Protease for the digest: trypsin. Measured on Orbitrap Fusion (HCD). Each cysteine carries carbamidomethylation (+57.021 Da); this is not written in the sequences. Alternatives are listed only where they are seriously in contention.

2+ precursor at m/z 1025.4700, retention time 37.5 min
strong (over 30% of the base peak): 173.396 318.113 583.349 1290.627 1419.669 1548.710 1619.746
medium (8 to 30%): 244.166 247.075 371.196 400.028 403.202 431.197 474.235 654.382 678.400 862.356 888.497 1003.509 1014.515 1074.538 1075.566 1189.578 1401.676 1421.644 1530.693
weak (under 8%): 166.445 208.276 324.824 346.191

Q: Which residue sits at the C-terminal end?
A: Lysine, written K.

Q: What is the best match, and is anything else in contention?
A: MDALAEQ[+0.9840]TDADSFAPLEPK (confidence 99%)

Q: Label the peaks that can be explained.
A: 244.166 = y2, 247.075 = b2, 318.113 = b3, 371.196 = internal DALA, 403.202 = a4, 431.197 = b4, 583.349 = y5, 654.382 = y6, 1003.509 = y9, 1074.538 = y10, 1189.578 = y11, 1290.627 = y12, 1419.669 = y13, 1530.693 = y14-18, 1548.710 = y14, 1619.746 = y15

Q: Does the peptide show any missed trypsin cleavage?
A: No missed sites.